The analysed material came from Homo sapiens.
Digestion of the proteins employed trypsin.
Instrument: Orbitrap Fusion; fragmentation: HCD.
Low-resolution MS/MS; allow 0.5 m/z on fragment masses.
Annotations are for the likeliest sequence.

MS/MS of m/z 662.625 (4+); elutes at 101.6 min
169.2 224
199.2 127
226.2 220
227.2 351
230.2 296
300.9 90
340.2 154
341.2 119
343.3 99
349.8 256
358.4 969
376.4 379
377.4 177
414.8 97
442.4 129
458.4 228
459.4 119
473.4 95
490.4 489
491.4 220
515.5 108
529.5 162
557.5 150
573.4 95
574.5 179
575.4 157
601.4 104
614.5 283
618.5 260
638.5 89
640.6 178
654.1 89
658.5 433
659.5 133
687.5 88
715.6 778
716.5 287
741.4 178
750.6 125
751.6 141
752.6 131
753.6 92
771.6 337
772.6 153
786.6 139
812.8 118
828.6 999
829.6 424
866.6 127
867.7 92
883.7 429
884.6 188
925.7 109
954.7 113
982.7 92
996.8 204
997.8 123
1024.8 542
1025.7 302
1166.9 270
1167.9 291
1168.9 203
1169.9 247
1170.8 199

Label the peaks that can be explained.
376.4  y1 +K[TMT6plex]
490.4  y2 +N
618.5  y3 +Q
715.6  y4 +P
786.6  y5 +A
883.7  y6 +P
442.4  y6^2
954.7  y7 +A
614.5  y10^2 +GSE
812.8  y14^2
343.3  b1 +[TMT6plex]-L
458.4  b2 +D
557.5  b3 +V
771.6  b5 +TL
828.6  b6 +G
925.7  b7 +P
1024.8  b8 +V
473.4  y2-17
601.4  y3-17
640.6  b4-18
529.5  a3
358.4  y1-18 or y4^2
491.4  y2 M+1
716.5  y4 M+1
772.6  b5 M+1
829.6  b6 M+1
884.6  y6 M+1
1025.7  b8 M+1

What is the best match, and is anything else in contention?
[TMT6plex]-LDVTLGPVPEIGGSEAPAPQNK[TMT6plex]
Est. probability: 99%

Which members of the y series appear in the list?
y1, y2, y3, y4, y5, y6, y7, y10 and y14.

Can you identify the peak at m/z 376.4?
The annotation at m/z 376.4 is y1, which stands for the last residue (K), charge 1+.

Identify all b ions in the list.
b1, b2, b3, b5, b6, b7 and b8.